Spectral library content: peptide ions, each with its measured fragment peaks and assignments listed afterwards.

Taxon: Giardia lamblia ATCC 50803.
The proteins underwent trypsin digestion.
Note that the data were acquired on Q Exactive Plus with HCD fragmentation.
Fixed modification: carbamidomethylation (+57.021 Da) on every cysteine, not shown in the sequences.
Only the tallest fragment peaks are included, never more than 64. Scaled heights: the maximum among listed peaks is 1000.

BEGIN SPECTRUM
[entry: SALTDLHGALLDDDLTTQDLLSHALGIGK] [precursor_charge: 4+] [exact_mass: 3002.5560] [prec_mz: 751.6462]
215.14 = 137 int. LT
229.12 = 112 int. DL
239.06 = 102
272.16 = 261 b3
317.22 = 103 y3
327.14 = 122
345.14 = 137 int. TQD
346.09 = 256 int. DDD
374.24 = 485 y4
413.21 = 96
459.17 = 127 int. LDDD
467.22 = 104 int. TDLH
487.32 = 151 y5
552.31 = 158
558.36 = 347 y6
617.84 = 134 y12-NH3^2+
626.35 = 112 y12^2+
637.33 = 118
640.31 = 155
676.88 = 657 y13^2+
695.42 = 291 y7
708.37 = 385
718.39 = 92 y14-H2O^2+
718.89 = 102 y14-NH3^2+
727.41 = 1000 y14^2+
739.37 = 93
749.13 = 95
782.45 = 918 y8
783.94 = 115 y15^2+
802.09 = 297
821.45 = 318
839.45 = 99 y24^3+
841.47 = 99 y16^2+
866.43 = 520 b9
878.46 = 139
895.53 = 556 y9
898.97 = 267 y17^2+
906.14 = 138
911.46 = 158 y26^3+
934.53 = 117
943.83 = 306
949.17 = 329 y27^3+
949.50 = 645 y27^3+ 13C
950.47 = 142
956.48 = 430 y18^2+
979.52 = 651 b10
1008.62 = 292 y10
1013.03 = 107 y19^2+
1063.54 = 93
1123.65 = 558 y11
1133.60 = 167 y22^2+
1134.10 = 392 y22^2+ 13C
1166.54 = 320
1167.48 = 91
1202.13 = 117 y23^2+
1234.66 = 120 y12-NH3
1251.69 = 452 y12
1265.63 = 133
1279.62 = 338
1352.76 = 146 y13
1353.78 = 191
1392.70 = 121
1437.69 = 298 b14
1453.80 = 130 y14
END SPECTRUM
Confidence in the match: very high